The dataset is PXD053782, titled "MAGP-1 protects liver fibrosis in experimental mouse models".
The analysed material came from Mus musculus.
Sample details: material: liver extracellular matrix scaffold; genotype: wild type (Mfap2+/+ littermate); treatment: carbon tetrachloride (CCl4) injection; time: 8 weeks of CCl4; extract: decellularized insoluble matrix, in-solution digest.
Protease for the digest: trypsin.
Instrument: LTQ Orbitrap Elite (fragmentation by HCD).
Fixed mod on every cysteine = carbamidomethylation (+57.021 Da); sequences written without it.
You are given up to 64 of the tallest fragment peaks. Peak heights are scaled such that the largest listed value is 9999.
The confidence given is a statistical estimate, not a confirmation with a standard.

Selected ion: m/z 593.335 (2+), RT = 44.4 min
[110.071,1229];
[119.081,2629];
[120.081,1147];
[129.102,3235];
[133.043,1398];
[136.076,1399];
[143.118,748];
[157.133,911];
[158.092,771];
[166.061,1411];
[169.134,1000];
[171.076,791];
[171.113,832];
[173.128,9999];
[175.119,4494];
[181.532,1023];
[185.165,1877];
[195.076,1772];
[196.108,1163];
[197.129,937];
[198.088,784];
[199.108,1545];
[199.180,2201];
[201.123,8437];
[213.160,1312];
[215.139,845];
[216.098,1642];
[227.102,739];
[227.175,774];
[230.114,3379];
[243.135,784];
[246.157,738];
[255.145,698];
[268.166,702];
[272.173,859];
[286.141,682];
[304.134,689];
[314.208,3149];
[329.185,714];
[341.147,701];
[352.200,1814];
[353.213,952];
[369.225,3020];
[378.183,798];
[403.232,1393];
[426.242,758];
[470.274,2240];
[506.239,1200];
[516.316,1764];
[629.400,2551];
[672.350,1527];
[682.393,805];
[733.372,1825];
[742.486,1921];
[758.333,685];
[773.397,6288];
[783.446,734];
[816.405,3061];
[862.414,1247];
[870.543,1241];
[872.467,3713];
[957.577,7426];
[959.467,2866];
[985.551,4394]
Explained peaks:
ion	m/z
y1	175.119
y2	272.173
y3	369.225
y4	470.274
y5	672.350
y6	773.397
y7	872.467
y8	985.551
b2	201.123
b3	314.208
y1-NH3	158.092
y2-NH3	255.145
y3-NH3	352.200
a2	173.128
int TP-CO	171.113
int VL-CO	185.165
int TP	199.108
int VL	213.160
Peptide call: TVLVTW[Oxidation]TPPR (90%)
Formula: C55H88N14O15
Explained intensity: 46%
Protein match: Fibronectin (Fn1, P11276)